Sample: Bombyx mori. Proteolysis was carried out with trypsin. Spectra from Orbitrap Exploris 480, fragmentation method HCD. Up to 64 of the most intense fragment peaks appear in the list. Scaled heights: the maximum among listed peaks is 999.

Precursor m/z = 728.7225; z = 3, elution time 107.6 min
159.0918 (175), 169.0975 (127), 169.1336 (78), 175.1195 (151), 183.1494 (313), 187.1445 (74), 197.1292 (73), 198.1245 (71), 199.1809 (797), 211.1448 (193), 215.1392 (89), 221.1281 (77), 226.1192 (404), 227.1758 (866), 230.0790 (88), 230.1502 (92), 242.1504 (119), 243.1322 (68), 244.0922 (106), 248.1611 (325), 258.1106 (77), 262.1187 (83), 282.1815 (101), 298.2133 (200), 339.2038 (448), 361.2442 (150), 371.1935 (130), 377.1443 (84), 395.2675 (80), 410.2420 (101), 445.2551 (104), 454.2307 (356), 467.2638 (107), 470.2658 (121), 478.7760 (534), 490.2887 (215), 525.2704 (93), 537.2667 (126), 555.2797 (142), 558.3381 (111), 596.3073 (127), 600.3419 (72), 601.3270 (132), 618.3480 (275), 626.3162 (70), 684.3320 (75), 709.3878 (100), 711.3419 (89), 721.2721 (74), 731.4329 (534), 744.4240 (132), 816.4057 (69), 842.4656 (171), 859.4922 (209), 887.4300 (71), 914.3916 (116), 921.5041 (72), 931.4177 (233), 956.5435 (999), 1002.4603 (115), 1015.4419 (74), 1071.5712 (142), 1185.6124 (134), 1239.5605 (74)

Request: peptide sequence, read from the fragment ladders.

From precursor m/z 728.7225 and charge 3+, the neutral mass comes to 2183.146 Da.

Series: y; read from: C-terminus; start: water plus a proton (19.018):
y2 248.1611: +229.1433 = maybe K + T; order not shown
y3 361.2442: +113.0831 = L/I
y4 490.2887: +129.0445 = E
y5 618.3480: +128.0593 = Q
y6 731.4329: +113.0849 = L/I
y7 859.4922: +128.0593 = Q
y8 956.5435: +97.0513 = P
y9 1071.5712: +115.0277 = D
y10 1185.6124: +114.0412 = N
Whole peptide (MH+) minus the last y ion: 998.54 = an unread stretch

b ladder (N-terminus first), start = proton (1.007):
b2 227.1758: +226.1685 = a mass that would fit L/I + L/I
b3 298.2133: +71.0375 = A
b4 395.2675: +97.0542 = P

Joining the ladders at b 395.2675 and y 1185.6124: 604.28 = an unread stretch

The steps fix [226.1685 Da]AP[604.28 Da]NDPQLQEL[229.1433 Da], where a mass stands for residues that they leave open. Any L could be I.

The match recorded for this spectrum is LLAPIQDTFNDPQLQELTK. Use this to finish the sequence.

LL weighs 226.168, for the gap of 226.1685.
IQDTF weighs 604.286, for the gap of 604.28.
TK weighs 229.143, for the gap of 229.1433.
Calculated mass 2183.147 Da; observed 2183.146 Da.

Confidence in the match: secure, 99%
Peak identities:
- internal AP, 169.0975
- internal PI-CO, 183.1494
- internal LT-CO, 187.1445
- internal LT-H2O, 197.1292
- internal PQ-CO, 198.1245
- a2, 199.1809
- internal PI, 211.1448
- internal LT, 215.1392
- internal PQ, 226.1192
- b2, 227.1758
- internal ND, 230.0790
- y2-H2O, 230.1502
- internal IQ, 242.1504
- internal EL, 243.1322
- internal QD, 244.0922
- y2, 248.1611
- internal QE, 258.1106
- internal FN, 262.1187
- internal LAP, 282.1815
- b3, 298.2133
- internal PIQ, 339.2038
- y3, 361.2442
- internal LQE, 371.1935
- internal FND, 377.1443
- b4, 395.2675
- internal APIQ, 410.2420
- internal PIQD, 454.2307
- internal PQLQ, 467.2638
- y8-NH3(2+), 470.2658
- y8(2+), 478.7760
- y4, 490.2887
- internal PIQDT, 555.2797
- internal PQLQE, 596.3073
- y5-H2O, 600.3419
- y5-NH3, 601.3270
- y5, 618.3480
- internal PQLQEL, 709.3878
- y6, 731.4329
- y7-NH3, 842.4656
- y7, 859.4922
- y8, 956.5435
- y9, 1071.5712
- y10, 1185.6124